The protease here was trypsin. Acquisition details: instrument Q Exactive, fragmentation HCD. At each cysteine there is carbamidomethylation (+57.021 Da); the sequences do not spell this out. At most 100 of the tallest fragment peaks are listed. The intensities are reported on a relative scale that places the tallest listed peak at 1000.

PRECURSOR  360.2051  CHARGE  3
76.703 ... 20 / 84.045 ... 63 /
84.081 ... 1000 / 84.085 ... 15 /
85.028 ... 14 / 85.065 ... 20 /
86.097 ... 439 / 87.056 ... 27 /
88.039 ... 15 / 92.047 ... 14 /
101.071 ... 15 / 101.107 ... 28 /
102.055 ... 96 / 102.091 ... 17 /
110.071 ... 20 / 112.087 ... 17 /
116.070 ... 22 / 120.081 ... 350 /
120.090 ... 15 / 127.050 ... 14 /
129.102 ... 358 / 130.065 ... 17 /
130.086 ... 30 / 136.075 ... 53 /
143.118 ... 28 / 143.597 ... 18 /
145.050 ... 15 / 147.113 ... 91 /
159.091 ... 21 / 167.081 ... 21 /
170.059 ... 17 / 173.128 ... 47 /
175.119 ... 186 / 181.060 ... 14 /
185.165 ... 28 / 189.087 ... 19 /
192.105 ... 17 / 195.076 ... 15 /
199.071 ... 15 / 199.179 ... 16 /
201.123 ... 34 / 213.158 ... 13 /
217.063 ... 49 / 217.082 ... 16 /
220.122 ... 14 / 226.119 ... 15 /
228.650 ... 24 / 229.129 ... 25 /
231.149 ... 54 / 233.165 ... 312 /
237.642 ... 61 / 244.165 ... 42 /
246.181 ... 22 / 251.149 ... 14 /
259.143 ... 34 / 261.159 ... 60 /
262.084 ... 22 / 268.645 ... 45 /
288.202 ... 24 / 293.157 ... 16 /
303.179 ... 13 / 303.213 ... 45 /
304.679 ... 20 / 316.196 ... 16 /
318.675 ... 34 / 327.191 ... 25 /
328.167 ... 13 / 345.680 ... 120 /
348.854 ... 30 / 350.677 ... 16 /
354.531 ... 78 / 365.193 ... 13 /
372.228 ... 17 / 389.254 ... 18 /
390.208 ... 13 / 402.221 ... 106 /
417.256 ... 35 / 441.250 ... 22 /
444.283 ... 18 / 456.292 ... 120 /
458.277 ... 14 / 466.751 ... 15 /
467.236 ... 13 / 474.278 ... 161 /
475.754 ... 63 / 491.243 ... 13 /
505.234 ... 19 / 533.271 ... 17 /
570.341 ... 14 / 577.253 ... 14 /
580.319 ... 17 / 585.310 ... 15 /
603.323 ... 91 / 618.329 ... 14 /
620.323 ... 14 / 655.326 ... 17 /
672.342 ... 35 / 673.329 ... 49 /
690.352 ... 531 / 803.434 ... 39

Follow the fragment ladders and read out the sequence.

With a charge of 3+, the precursor at m/z 360.2051 amounts to 1077.593 Da as a neutral molecule.

With water plus a proton (19.018) as the starting point, the y ladder from the C-terminus reads:
y1 175.119: +156.101 = R
y2 303.213: +128.094 = K
y3 417.256: +114.043 = N
y4 474.278: +57.022 = G
y5 603.323: +129.045 = E
y6 690.352: +87.029 = S
y7 803.434: +113.082 = L/I
The whole peptide (MH+) lies 275.17 above the last y ion, matching a gap (could be F + K, in either order)

Combined: (275.17 Da)LSEGNKR. These steps give only the mass of each gap. Leu and Ile weigh the same, so both are written L.

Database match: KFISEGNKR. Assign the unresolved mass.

275.17 = KF (calculated 275.163)
Peptide mass: 1077.593 Da (calculated).

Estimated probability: 99%
Labelled peaks: immonium E-H2O at 84.045, immonium K-NH3 at 84.081, immonium L/I at 86.097, immonium N at 87.056, a1 at 101.107, immonium E at 102.055, immonium R-NH3 at 112.087, immonium F at 120.081, y2-NH3(2+) at 143.597, internal-IS-CO at 173.128, y1 at 175.119, internal-SE-CO at 189.087, internal-SE-H2O at 199.071, internal-IS at 201.123, internal-SE at 217.082, y4-NH3(2+) at 229.129, internal-FI-CO at 233.165, y4(2+) at 237.642, b2-NH3 at 259.143, internal-FI at 261.159, y5-H2O(2+) at 293.157, y2 at 303.213, y6(2+) at 345.680, p-NH3(3+) at 354.531, b3-NH3 at 372.228, b3 at 389.254, y7(2+) at 402.221, y3 at 417.256, b4-H2O at 458.277, y8-H2O(2+) at 466.751, y4 at 474.278, y8(2+) at 475.754, y5-H2O at 585.310, y5 at 603.323, y6-H2O at 672.342, y6-NH3 at 673.329, y6 at 690.352, y7 at 803.434